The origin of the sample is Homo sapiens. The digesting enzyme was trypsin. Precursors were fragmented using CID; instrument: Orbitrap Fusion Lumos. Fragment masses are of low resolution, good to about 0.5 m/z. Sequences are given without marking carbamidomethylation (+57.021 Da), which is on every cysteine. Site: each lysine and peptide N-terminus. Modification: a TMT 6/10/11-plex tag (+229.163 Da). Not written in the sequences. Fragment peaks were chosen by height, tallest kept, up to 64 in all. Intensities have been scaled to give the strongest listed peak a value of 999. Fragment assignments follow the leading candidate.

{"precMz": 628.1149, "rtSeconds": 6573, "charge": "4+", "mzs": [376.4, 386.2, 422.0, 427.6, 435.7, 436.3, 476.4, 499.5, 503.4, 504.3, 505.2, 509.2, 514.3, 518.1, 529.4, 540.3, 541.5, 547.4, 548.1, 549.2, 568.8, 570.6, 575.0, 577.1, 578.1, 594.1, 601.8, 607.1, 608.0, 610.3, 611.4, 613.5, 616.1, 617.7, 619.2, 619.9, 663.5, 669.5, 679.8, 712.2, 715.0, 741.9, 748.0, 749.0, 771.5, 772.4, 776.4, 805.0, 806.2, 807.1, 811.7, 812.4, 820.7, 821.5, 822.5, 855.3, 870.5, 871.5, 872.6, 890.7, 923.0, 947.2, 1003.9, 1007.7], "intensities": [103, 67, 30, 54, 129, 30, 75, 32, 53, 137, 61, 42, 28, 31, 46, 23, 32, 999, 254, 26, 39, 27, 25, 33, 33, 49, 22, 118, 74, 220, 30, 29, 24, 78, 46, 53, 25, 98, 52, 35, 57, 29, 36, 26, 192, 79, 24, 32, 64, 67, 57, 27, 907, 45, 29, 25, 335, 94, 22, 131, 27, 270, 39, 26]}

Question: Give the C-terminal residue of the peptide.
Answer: It is lysine (K).

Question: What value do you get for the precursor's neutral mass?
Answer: (m/z − 1.00728) × 4 = 2508.430 Da.

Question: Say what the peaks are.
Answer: {"547.4": "y12³⁺", "820.7": "y12²⁺", "947.2": "b15²⁺", "771.5": "b5", "504.3": "y2", "890.7": "b14²⁺", "376.4": "y1", "772.4": "b5 13C", "505.2": "y2 13C"}

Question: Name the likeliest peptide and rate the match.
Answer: EIEIGVPNAQDRLDILQK
Match probability: 0.99

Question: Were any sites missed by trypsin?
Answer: Cleavage was missed after R12, for a total of 1.